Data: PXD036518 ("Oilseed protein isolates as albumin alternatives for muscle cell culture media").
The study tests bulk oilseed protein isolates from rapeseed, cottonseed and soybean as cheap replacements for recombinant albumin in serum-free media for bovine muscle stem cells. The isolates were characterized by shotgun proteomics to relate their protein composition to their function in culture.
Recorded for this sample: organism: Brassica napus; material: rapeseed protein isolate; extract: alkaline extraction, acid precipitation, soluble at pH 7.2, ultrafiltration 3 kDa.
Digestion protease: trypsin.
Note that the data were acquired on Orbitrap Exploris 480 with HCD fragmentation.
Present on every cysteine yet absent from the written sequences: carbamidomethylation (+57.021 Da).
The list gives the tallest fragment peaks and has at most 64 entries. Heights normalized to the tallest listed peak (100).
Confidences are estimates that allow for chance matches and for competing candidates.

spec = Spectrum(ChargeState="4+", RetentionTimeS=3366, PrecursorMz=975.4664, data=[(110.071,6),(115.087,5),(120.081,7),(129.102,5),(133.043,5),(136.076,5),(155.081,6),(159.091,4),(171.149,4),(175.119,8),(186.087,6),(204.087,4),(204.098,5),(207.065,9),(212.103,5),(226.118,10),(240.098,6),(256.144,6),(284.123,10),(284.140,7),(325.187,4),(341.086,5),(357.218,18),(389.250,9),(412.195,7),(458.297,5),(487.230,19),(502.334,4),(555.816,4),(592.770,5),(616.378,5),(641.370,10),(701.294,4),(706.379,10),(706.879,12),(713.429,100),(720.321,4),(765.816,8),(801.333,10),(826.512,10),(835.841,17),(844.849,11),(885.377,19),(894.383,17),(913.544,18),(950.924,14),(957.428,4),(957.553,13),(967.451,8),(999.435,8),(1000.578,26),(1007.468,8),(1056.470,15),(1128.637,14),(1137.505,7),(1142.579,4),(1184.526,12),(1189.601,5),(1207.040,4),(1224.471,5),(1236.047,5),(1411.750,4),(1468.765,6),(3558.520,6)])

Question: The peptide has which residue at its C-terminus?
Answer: Arginine [R].

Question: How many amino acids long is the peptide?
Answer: The peptide has 36 residues.

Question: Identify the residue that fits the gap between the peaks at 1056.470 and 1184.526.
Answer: The distance between the peaks is 128.056, which fits the residue mass of glutamine (Q), 128.059.

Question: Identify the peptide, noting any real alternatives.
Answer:
- IHFHDCFVQGCEASVLLDGSASGPGEQSSIPNLTLR: high, 99%

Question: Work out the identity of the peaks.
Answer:
y1	175.119
y3	389.250
y4	502.334
y5	616.378
y6	713.429
y6^2	357.218
y7	826.512
y8	913.544
y9	1000.578
y10	1128.637
y13	1411.750
y13^2	706.379
y14	1468.765
b8	1056.470
b9	1184.526
b9^2	592.770
b11^2	701.294
b12^2	765.816
b13^2	801.333
b14^2	844.849
b15^2	894.383
b16^2	950.924
b17^2	1007.468
y10-H2O^2	555.816
b14-H2O^2	835.841
b15-H2O^2	885.377
b22-H2O^2	1207.040
b23-NH3^2	1236.047
GP internal	155.081
QG internal	186.087
PN internal	212.103
PGE internal	284.123
IPN internal	325.187
imm. H	110.071
imm. F	120.081
imm. C(cam)	133.043
y13^2+i	706.879

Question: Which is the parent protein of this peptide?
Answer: Peroxidase (DARMORV10_C06P45730.1, A0A816QWH5, Brassica napus), residues 84 to 119 (shared; other genes: 2).

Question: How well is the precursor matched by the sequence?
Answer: Theoretical m/z 975.4676; mass error -1.3 ppm.

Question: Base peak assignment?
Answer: m/z 713.429 is identified as y6, representing the last 6 residues (PNLTLR), charge 1+.

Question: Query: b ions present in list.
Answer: b8, b9, b11, b12, b13, b14, b15, b16 and b17.